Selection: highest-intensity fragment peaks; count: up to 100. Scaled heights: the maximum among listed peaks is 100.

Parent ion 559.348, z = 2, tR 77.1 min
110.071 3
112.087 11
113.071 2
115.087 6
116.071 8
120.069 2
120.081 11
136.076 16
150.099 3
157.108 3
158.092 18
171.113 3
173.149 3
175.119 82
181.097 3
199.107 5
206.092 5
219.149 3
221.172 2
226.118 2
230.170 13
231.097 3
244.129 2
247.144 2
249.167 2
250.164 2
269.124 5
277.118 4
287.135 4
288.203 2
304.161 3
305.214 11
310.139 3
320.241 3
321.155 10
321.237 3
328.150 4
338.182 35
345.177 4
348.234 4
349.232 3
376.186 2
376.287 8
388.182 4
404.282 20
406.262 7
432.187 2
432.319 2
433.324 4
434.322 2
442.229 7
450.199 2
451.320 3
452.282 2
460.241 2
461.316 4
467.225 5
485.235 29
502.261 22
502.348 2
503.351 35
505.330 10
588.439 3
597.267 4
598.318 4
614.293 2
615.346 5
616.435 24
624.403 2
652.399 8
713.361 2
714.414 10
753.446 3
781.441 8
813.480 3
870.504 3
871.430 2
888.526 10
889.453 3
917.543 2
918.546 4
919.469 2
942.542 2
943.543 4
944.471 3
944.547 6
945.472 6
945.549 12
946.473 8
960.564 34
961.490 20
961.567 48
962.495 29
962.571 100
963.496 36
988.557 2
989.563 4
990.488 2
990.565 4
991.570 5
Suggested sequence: (tmtpro)-VVIPTER (good)
PTMs: a TMTpro tag on the N-terminus
Elemental formula: C44[13C]7H89N11[15N]2O14
Intensity explained: 33%
Bonds covered: 5 of 6
Protein: U2 snRNP-associated SURP motif-containing protein (U2SURP, O15042)
Location: 419-425
Organism: Homo sapiens
Precursor neutral mass: 1116.681 Da
Labelled peaks: 175.119 y(1) | 304.161 y(2) | 502.261 y(4) | 615.346 y(5) | 714.414 y(6) | 404.282 b(1) | 503.351 b(2) | 616.435 b(3) | 157.108 y(1)-H2O | 158.092 y(1)-NH3 | 287.135 y(2)-NH3 | 388.182 y(3)-NH3 | 485.235 y(4)-NH3 | 598.318 y(5)-NH3 | 376.287 a(1) | 588.439 a(3) | 310.139 internal PTE-H2O | 328.150 internal PTE | 112.087 immonium R-NH3 | 305.214 intact tag

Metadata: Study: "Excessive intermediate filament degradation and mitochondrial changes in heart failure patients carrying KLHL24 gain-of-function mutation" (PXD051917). The sample was sourced from Homo sapiens. The enzyme used for digestion was trypsin. The spectra come from Orbitrap Exploris 480, and fragmentation was by HCD.